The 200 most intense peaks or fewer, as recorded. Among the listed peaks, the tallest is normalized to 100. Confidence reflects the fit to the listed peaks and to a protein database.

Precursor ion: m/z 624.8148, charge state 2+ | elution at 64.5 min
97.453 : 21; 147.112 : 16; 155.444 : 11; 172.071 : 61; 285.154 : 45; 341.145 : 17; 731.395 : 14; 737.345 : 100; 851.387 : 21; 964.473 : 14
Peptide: GNLLNPGADSYK (90%)
Molecular formula: C54H85N15O19
Precursor mass error: +0.3 ppm
Share of listed intensity explained: 85%
Backbone bonds with an ion: 5 of 11
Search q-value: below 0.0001
Species: Chlamydomonas reinhardtii
Measured neutral mass: 1247.615 Da
Labelled peaks:
737.345 → y7
172.071 → b2
285.154 → b3
851.387 → y8
341.145 → PGAD internal
147.112 → y1
964.473 → y9

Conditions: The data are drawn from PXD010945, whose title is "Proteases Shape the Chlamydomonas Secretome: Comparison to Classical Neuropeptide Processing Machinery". Organism: Chlamydomonas reinhardtii. Soluble mating secretome separated by SDS-PAGE, gel slices in-gel digested with trypsin; nanoUPLC C18 reversed-phase, 3-35% acetonitrile gradient, Orbitrap Fusion DDA; Mascot search. Sample details: material: soluble secretome of mating gametes; extract: SDS-PAGE gel slice, tryptic digest. Peptides were produced with trypsin as the protease. Analysis was carried out on Orbitrap Fusion.